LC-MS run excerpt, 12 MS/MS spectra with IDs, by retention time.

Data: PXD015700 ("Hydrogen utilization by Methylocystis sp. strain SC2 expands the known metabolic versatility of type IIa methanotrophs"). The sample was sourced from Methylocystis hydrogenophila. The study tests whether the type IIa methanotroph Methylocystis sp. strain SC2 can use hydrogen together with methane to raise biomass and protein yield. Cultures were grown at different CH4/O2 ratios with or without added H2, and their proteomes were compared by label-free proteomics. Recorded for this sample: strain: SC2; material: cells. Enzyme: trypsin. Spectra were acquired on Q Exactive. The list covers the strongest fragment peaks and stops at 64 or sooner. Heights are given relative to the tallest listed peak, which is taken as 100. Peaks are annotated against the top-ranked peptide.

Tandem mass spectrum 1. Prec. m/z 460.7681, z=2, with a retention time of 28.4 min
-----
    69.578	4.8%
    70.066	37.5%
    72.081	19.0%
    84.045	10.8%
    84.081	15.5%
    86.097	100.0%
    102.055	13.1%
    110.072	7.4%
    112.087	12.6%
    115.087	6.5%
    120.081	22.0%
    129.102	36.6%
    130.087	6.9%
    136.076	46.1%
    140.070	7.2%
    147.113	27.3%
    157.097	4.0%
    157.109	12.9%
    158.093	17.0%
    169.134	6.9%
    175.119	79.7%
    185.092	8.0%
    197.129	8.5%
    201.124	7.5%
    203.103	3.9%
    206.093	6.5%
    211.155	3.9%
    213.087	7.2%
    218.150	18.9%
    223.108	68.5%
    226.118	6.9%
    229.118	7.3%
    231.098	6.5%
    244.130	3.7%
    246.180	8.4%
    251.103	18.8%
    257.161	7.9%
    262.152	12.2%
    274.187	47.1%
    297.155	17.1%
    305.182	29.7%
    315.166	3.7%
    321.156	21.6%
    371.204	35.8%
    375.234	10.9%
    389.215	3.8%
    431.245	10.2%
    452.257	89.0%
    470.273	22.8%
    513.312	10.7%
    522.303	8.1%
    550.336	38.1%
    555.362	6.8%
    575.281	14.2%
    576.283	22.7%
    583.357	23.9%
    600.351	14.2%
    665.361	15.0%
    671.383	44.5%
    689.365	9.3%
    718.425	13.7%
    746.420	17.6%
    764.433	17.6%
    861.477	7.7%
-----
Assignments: imm(V) at 72.081, imm(L/I) at 86.097, imm(R-NH3) at 112.087, imm(Y) at 136.076, y1-H2O at 157.109, y1-NH3 at 158.093, y1 at 175.119, y2-NH3 at 321.156, b3 at 371.204, parent-NH3^2 at 452.257, b4 at 470.273, y4 at 550.336, a5 at 555.362, b5 at 583.357, y5 at 665.361, a6 at 718.425, b6 at 746.420, y6 at 764.433
Leading candidate: RVDVIYR (0.99)
Modifications: none | Elemental formula: C41H69N13O11 | Residues whose order the peaks leave open: none

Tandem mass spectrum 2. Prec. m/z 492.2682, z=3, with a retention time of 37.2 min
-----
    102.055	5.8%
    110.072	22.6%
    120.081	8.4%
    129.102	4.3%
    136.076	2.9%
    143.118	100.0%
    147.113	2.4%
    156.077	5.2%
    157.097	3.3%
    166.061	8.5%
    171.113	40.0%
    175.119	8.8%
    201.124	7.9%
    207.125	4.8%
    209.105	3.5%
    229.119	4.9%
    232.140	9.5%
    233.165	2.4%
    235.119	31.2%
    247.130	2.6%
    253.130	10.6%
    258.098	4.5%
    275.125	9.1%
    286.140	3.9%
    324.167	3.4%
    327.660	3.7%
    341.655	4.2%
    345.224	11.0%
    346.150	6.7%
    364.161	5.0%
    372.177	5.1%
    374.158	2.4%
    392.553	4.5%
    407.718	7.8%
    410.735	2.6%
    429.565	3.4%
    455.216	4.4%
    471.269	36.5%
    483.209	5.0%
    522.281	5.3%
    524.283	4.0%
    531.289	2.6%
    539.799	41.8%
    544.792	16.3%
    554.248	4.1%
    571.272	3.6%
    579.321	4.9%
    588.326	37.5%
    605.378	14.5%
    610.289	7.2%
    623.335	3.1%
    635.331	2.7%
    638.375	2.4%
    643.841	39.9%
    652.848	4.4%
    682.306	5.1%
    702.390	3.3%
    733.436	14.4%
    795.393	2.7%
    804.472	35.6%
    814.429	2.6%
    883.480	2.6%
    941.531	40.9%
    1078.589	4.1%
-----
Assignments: imm(E) at 102.055, imm(H) at 110.072, imm(F) at 120.081, a2 at 143.118, b2 at 171.113, y1 at 175.119, int(VE-CO) at 201.124, int(PH-CO) at 207.125, int(HA) at 209.105, int(VE) at 229.119, y2 at 232.140, int(PH) at 235.119, int(HH-CO) at 247.130, int(HH) at 275.125, y3 at 345.224, int(EPH-H2O) at 346.150, int(EPH) at 364.161, int(PHH) at 372.177, y10^3 at 392.553, y8^2 at 471.269, y9-NH3^2 at 531.289, y9^2 at 539.799, int(PHHAQ) at 571.272, y10^2 at 588.326, y5 at 605.378, y11-H2O^2 at 643.841, y11^2 at 652.848, y6 at 733.436, y7 at 804.472, y8 at 941.531, y9 at 1078.589
Leading candidate: AVEPHHAQIFIGR (0.99)
Modifications: none | Elemental formula: C67H103N21O17 | Residues whose order the peaks leave open: A1-V2, I9-F10

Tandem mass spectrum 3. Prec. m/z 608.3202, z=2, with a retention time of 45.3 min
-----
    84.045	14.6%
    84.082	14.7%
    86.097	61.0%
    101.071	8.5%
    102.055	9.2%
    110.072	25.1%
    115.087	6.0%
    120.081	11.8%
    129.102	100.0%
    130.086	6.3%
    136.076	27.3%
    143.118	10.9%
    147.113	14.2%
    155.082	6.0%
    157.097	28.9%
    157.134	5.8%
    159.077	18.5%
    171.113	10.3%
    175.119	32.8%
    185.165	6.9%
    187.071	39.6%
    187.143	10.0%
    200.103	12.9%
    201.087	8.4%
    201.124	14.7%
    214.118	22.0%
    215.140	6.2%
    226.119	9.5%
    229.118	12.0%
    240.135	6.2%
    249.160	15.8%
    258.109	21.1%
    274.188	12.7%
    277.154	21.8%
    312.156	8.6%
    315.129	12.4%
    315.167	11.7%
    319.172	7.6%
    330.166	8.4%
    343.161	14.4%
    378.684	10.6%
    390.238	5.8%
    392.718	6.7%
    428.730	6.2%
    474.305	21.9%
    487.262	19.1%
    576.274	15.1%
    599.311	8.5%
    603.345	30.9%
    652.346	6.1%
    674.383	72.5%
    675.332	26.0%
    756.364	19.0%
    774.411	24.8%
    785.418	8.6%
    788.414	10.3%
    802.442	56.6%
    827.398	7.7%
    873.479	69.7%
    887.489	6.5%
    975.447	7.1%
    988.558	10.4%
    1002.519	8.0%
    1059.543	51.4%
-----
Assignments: imm(E-H2O) at 84.045, imm(L/I) at 86.097, imm(Q) at 101.071, imm(E) at 102.055, a2 at 129.102, b2 at 157.097, int(GE-CO) at 159.077, y1 at 175.119, int(GE) at 187.071, int(AQ) at 200.103, int(EA) at 201.087, int(SL) at 201.124, b3 at 214.118, int(GEA) at 258.109, y2 at 274.188, int(ESL-H2O) at 312.156, a4 at 315.167, int(ESL) at 330.166, b4 at 343.161, y7-H2O^2 at 392.718, y8-NH3^2 at 428.730, y4 at 474.305, parent-H2O^2 at 599.311, y5 at 603.345, y6 at 674.383, y7-NH3 at 785.418, y7 at 802.442, y8 at 873.479, y9 at 1002.519, y10 at 1059.543
Leading candidate: GVGEAQAESLVR (0.99)
Modifications: none | Elemental formula: C50H86N16O19 | Residues whose order the peaks leave open: G1-V2, S9-L10

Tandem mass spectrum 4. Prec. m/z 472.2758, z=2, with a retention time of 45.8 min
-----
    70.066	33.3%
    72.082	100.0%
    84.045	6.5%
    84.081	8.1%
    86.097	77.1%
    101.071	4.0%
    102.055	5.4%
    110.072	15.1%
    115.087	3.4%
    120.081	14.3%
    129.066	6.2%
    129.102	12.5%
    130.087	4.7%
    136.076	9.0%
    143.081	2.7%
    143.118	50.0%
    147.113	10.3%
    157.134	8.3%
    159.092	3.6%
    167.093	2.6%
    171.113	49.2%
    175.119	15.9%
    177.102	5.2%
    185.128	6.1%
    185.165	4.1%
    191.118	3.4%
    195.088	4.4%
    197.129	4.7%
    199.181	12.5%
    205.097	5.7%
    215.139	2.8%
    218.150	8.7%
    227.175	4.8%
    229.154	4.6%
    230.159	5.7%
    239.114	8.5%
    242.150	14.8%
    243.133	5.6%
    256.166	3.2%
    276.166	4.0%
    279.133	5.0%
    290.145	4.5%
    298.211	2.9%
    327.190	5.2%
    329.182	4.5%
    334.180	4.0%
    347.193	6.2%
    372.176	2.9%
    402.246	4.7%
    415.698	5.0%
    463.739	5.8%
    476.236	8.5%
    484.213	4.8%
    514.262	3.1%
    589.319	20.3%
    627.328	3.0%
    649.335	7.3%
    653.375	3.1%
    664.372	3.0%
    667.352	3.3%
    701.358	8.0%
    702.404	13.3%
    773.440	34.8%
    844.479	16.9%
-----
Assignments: imm(V) at 72.082, imm(E-H2O) at 84.045, imm(K-NH3) at 84.081, imm(L/I) at 86.097, imm(E) at 102.055, int(AA-CO) at 115.087, y1-H2O at 129.102, y1-NH3 at 130.087, int(AA) at 143.081, a2 at 143.118, y1 at 147.113, int(AL-CO) at 157.134, b2 at 171.113, int(AL) at 185.128, int(LL-CO) at 199.181, int(LE-CO) at 215.139, y2 at 218.150, int(LL) at 227.175, b3 at 242.150, int(LE) at 243.133, int(AAL) at 256.166, int(ALL) at 298.211, y3-H2O at 329.182, y3 at 347.193, int(LEE) at 372.176, y4 at 476.236, y5 at 589.319, y6 at 702.404, y7 at 773.440, y8 at 844.479
Leading candidate: VAALLEEAK (0.99)
Modifications: none | Elemental formula: C42H74N10O14 | Residues whose order the peaks leave open: none

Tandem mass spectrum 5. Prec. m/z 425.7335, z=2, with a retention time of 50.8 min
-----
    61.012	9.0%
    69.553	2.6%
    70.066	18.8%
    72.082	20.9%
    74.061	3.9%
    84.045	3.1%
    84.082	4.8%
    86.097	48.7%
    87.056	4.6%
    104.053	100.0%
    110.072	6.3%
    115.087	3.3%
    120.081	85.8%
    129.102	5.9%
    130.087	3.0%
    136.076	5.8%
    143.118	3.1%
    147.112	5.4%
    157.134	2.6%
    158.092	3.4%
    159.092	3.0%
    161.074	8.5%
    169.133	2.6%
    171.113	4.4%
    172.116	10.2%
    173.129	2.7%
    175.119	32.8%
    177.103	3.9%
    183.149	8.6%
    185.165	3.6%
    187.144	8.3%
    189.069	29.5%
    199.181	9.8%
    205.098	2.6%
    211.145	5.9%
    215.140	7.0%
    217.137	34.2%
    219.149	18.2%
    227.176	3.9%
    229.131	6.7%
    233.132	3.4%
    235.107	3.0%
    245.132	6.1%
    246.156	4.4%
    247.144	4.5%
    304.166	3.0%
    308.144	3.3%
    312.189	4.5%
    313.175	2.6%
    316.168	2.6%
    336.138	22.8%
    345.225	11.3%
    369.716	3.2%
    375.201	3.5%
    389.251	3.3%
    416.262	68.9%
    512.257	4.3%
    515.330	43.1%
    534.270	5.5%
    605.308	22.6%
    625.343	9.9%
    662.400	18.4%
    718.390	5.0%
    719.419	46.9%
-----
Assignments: imm(V) at 72.082, imm(M) at 104.053, imm(F) at 120.081, int(VA-CO) at 143.118, y1-NH3 at 158.092, a2 at 161.074, int(VA) at 171.113, y1 at 175.119, int(GF-CO) at 177.103, b2 at 189.069, int(GF) at 205.098, int(FV-CO) at 219.149, y2-NH3 at 229.131, y2 at 246.156, int(FV) at 247.144, int(GFV) at 304.166, a3 at 308.144, b3 at 336.138, y3 at 345.225, int(GFVA) at 375.201, y4 at 416.262, y5 at 515.330, b6 at 605.308, y6 at 662.400, y7 at 719.419
Leading candidate: MGFVAVAR (0.99)
Modifications: none | Elemental formula: C38H63N11O9S | Residues whose order the peaks leave open: none

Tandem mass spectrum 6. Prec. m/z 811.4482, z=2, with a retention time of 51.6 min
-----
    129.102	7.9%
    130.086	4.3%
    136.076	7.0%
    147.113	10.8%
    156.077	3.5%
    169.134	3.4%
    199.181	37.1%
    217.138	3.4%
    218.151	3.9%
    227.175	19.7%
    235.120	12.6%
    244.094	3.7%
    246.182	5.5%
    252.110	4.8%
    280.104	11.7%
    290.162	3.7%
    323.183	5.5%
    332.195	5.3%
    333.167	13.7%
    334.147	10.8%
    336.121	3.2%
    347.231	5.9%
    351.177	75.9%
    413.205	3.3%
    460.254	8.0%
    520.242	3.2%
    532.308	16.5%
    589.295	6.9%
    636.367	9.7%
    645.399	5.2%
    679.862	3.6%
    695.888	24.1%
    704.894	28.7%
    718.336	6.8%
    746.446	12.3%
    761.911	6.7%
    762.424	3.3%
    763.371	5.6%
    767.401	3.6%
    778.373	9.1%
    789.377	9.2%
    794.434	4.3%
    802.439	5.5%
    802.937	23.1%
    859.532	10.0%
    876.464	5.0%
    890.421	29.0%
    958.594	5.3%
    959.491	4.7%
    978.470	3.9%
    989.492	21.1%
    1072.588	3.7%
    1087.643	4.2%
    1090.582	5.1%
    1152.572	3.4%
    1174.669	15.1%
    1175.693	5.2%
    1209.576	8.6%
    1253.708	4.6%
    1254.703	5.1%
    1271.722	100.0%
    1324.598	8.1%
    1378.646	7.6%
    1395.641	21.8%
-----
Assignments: y1-H2O at 129.102, y1-NH3 at 130.086, y1 at 147.113, int(HP) at 235.120, y2 at 246.182, int(NH) at 252.110, a3 at 323.183, b3-H2O at 333.167, b3-NH3 at 334.147, y3 at 347.231, b3 at 351.177, int(PSEV) at 413.205, y5 at 532.308, y12^2 at 636.367, y6 at 645.399, b13-H2O^2 at 679.862, y13-H2O^2 at 695.888, y13^2 at 704.894, y7 at 746.446, y14^2 at 761.911, b7 at 763.371, parent-H2O^2 at 802.439, parent-NH3^2 at 802.937, y8 at 859.532, b8 at 876.464, y9 at 958.594, b9-H2O at 959.491, b10-H2O at 1072.588, y10 at 1087.643, b10 at 1090.582, y11 at 1174.669, y12-H2O at 1253.708, y12-NH3 at 1254.703, y12 at 1271.722
Leading candidate: VNHPSEVLTIGQTVK (0.99)
Modifications: none | Elemental formula: C71H120N20O23 | Residues whose order the peaks leave open: G11-Q12

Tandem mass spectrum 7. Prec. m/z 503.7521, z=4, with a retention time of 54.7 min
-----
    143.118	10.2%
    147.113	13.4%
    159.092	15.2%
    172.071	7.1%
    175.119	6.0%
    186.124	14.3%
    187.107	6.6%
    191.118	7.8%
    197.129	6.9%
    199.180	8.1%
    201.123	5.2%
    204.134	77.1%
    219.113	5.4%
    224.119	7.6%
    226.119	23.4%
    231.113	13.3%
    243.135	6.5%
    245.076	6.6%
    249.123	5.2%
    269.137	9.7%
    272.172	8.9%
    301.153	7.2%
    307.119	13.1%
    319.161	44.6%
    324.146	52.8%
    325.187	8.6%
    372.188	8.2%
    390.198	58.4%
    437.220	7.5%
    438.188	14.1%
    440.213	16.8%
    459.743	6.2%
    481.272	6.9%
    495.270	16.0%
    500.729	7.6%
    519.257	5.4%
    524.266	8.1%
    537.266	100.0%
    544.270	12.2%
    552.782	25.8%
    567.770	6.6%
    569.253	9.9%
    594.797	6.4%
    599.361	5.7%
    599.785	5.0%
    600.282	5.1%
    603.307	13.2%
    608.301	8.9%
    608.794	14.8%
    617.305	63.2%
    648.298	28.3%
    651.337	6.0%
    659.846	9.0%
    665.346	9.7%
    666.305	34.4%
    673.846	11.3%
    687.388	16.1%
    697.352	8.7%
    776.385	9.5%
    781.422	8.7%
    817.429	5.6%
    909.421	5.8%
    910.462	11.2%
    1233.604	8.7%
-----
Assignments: y1 at 147.113, imm(W) at 159.092, y2-H2O at 186.124, y2-NH3 at 187.107, int(FA-CO) at 191.118, y2 at 204.134, int(FA) at 219.113, int(PQ) at 226.119, int(EI) at 243.135, int(DE) at 245.076, y3-H2O at 301.153, y3 at 319.161, b2 at 324.146, int(PQV) at 325.187, y4-H2O at 372.188, y4 at 390.198, b7-NH3^2 at 437.220, b3 at 438.188, int(PQVD) at 440.213, b8^2 at 495.270, y5-H2O at 519.257, b9-NH3^2 at 544.270, b9^2 at 552.782, int(PQVDE) at 569.253, b10-H2O^2 at 608.301, b10-NH3^2 at 608.794, b10^2 at 617.305, y6-H2O at 648.298, b5 at 665.346, y6 at 666.305, b11^2 at 673.846, b10 at 1233.604
Leading candidate: WHNVKPQVDEIEFADGK (0.99)
Modifications: none | Elemental formula: C91H134N24O28 | Residues whose order the peaks leave open: W1-H2, V4-K5, P6-V8, E12-F13

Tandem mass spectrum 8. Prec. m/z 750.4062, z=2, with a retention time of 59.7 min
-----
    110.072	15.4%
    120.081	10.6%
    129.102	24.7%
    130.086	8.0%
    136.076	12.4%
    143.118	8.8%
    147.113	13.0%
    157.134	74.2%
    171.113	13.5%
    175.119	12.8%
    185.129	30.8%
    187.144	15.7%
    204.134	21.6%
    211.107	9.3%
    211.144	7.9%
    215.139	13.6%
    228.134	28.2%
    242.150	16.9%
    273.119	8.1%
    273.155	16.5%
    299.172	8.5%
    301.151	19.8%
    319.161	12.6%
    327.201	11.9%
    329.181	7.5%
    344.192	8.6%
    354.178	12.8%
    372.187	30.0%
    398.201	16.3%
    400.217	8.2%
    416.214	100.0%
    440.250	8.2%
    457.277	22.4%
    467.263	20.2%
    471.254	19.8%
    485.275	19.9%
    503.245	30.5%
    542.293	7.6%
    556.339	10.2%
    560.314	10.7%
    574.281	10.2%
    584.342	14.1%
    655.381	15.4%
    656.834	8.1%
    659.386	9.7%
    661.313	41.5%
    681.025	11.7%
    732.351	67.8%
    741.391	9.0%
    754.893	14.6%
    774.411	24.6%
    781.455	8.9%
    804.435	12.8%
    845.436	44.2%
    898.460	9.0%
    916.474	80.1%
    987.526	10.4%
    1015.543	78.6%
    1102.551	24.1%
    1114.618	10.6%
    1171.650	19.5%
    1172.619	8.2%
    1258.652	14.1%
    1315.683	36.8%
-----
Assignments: y1-H2O at 129.102, y1-NH3 at 130.086, int(IG-CO) at 143.118, y1 at 147.113, a2 at 157.134, int(IG) at 171.113, b2 at 185.129, y2 at 204.134, b3 at 242.150, y3-H2O at 301.151, y3 at 319.161, int(GVVA) at 327.201, b4 at 329.181, y4-H2O at 398.201, y4 at 416.214, a6 at 457.277, b6-H2O at 467.263, b6 at 485.275, y5 at 503.245, y6 at 574.281, b7 at 584.342, b8 at 655.381, y7 at 661.313, y8 at 732.351, y9 at 845.436, y10-H2O at 898.460, y10 at 916.474, y11 at 1015.543, y12 at 1114.618, y14 at 1258.652, y15 at 1315.683
Leading candidate: AIGSGVVAIASASPDGK (0.99)
Modifications: none | Elemental formula: C64H110N18O23 | Residues whose order the peaks leave open: A1-I2
Looks chimeric with: AGIGVDNVDVAAATAR (2+), giving y1 at 175.119, b4 at 299.172, y6 at 560.314, y7 at 659.386, y8 at 774.411, y10 at 987.526, y11 at 1102.551

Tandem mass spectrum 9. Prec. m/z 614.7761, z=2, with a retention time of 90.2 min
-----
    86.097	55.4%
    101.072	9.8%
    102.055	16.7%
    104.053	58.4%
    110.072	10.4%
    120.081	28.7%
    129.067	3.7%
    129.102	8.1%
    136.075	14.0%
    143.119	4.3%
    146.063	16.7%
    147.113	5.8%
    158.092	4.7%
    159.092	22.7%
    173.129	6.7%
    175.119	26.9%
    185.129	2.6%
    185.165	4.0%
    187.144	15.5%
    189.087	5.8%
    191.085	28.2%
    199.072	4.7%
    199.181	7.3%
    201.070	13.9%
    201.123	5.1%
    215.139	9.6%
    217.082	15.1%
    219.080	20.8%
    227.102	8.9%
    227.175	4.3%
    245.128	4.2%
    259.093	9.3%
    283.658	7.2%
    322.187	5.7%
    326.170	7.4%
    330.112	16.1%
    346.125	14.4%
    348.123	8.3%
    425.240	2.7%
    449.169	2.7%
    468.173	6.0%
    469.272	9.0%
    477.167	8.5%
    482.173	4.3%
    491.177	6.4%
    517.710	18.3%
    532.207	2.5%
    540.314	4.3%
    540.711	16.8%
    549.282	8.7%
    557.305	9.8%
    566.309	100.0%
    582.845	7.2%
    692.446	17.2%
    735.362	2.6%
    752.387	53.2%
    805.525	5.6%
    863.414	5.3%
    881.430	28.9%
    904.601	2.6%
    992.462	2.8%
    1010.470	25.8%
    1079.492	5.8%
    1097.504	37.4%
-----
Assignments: imm(E) at 102.055, imm(M) at 104.053, imm(F) at 120.081, y1-NH3 at 158.092, imm(W) at 159.092, y1 at 175.119, int(SE-CO) at 189.087, a2 at 191.085, int(SE-H2O) at 199.072, b2-H2O at 201.070, int(SE) at 217.082, b2 at 219.080, int(PF) at 245.128, int(EE) at 259.093, y4^2 at 283.658, y2 at 322.187, b3-H2O at 330.112, int(SEE) at 346.125, b3 at 348.123, a4 at 449.169, b4 at 477.167, int(SEEW) at 532.207, y4-NH3 at 549.282, y4 at 566.309, y5-NH3 at 735.362, y5 at 752.387, y6-H2O at 863.414, y6 at 881.430, y7-H2O at 992.462, y7 at 1010.470, y8-H2O at 1079.492, y8 at 1097.504
Leading candidate: MSEEWPFFR (0.99)
Modifications: none | Elemental formula: C58H77N13O15S | Residues whose order the peaks leave open: P6-F7

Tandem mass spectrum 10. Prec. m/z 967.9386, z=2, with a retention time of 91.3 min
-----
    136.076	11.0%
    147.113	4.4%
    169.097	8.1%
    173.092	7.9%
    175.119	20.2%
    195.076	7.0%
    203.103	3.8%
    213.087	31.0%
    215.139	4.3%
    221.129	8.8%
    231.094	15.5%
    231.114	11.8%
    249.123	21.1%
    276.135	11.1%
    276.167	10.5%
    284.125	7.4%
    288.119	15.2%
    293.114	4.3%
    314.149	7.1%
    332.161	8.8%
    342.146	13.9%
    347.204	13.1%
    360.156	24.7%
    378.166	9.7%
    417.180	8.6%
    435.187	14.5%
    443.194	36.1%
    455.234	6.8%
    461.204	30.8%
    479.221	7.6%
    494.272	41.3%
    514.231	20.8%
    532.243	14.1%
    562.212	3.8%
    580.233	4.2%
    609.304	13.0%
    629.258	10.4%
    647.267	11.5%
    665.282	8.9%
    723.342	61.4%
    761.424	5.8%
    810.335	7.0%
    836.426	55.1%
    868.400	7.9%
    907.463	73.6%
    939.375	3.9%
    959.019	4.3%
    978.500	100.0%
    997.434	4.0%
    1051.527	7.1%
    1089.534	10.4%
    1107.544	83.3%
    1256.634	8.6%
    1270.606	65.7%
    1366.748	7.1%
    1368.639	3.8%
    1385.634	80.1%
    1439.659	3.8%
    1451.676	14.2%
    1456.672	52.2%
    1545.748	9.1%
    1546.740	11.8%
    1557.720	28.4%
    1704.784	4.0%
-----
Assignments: imm(Y) at 136.076, int(TA) at 173.092, y1 at 175.119, a2 at 203.103, b2-H2O at 213.087, int(TF-CO) at 221.129, int(TF-H2O) at 231.114, int(TF) at 249.123, y2 at 276.167, int(TAD) at 288.119, int(YE) at 293.114, y3 at 347.204, b3-H2O at 360.156, b3 at 378.166, int(FTAD) at 435.187, b4-H2O at 461.204, y4 at 494.272, b5-H2O at 532.243, y5 at 609.304, b6-H2O at 647.267, b6 at 665.282, y6 at 723.342, b7-H2O at 810.335, y7 at 836.426, y8 at 907.463, b8-H2O at 939.375, y9 at 978.500, y10-H2O at 1089.534, y10 at 1107.544, y11 at 1270.606, y12 at 1385.634, y13 at 1456.672, y14 at 1557.720, y15 at 1704.784
Leading candidate: ETFTADYEAAINDFATR (0.99)
Modifications: none | Elemental formula: C85H123N21O31 | Residues whose order the peaks leave open: E1-T2

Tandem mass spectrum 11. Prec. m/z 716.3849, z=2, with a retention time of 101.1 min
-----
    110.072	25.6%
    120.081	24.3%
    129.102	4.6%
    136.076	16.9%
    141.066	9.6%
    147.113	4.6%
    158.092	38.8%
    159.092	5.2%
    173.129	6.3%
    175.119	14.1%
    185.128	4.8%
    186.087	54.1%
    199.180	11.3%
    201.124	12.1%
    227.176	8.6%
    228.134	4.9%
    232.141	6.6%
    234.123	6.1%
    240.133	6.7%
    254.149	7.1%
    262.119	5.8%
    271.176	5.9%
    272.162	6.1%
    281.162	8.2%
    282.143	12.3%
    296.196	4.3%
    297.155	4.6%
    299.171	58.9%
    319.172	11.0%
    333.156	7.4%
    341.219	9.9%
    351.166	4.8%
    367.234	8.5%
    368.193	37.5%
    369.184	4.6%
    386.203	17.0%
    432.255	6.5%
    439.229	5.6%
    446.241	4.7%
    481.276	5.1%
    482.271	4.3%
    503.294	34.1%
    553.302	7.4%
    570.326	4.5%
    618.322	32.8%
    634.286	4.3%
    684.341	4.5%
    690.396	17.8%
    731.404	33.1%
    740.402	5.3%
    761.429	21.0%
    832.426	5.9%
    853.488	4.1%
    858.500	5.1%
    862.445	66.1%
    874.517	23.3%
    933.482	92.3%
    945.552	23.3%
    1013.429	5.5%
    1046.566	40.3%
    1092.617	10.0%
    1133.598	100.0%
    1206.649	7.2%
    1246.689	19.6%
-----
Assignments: a2 at 158.092, int(LS-CO) at 173.129, y1 at 175.119, int(AL) at 185.128, b2 at 186.087, int(LS) at 201.124, y2 at 232.141, int(ALS-H2O) at 254.149, a3 at 271.176, int(ALS) at 272.162, b3-H2O at 281.162, b3-NH3 at 282.143, b3 at 299.171, y3 at 319.172, b4-H2O at 368.193, b4 at 386.203, y4 at 432.255, b5-H2O at 481.276, y5 at 503.294, b6-NH3 at 553.302, b6 at 570.326, y6 at 618.322, b7-NH3 at 684.341, y7 at 731.404, y8 at 862.445, y9 at 933.482, y10 at 1046.566, y11 at 1133.598, y12 at 1246.689
Leading candidate: NALSLAMIDALSGR (0.99)
Modifications: none | Elemental formula: C60H106N18O20S | Residues whose order the peaks leave open: N1-A2

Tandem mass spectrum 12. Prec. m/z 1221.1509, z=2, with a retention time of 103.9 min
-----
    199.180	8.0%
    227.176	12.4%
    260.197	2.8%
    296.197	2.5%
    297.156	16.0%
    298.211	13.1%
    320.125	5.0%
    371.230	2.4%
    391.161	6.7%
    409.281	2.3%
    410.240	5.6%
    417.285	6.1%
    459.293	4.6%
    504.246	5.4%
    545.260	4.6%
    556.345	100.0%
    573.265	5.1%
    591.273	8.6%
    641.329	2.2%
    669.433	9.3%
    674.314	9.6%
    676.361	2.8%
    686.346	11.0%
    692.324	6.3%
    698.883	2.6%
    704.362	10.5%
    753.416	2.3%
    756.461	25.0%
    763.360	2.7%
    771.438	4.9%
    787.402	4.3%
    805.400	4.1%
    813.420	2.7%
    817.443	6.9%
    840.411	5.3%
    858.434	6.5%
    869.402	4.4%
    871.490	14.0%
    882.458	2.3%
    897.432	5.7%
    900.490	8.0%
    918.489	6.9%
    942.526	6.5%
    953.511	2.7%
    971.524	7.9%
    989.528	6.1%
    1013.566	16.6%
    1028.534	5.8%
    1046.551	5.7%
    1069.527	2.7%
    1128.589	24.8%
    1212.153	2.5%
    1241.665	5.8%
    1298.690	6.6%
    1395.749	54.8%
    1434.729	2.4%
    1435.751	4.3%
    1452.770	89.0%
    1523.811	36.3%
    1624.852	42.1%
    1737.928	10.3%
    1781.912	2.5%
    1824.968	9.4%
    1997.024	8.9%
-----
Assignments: a2 at 199.180, b2 at 227.176, y2 at 260.197, int(PAQ) at 297.156, b3 at 298.211, int(FGD) at 320.125, y3-NH3 at 371.230, int(AFGD) at 391.161, int(LPAQ) at 410.240, y4 at 459.293, y5 at 556.345, y6 at 669.433, b7-H2O at 686.346, b7 at 704.362, y7 at 756.461, b8 at 817.443, y8 at 871.490, b9-H2O at 900.490, b9 at 918.489, b10-H2O at 971.524, b10 at 989.528, b11-H2O at 1028.534, b11 at 1046.551, y11 at 1128.589, parent-H2O^2 at 1212.153, y12 at 1241.665, y13 at 1298.690, y14 at 1395.749, y15-NH3 at 1435.751, y15 at 1452.770, y16 at 1523.811, y17 at 1624.852, y18 at 1737.928, y19 at 1824.968, y21 at 1997.024
Leading candidate: ILAFGDSLTAGPGIGAEDSLPAQLK (0.98)
Modifications: none | Elemental formula: C109H177N27O36 | Residues whose order the peaks leave open: G5-D6, G15-E17, A22-Q23, L24-K25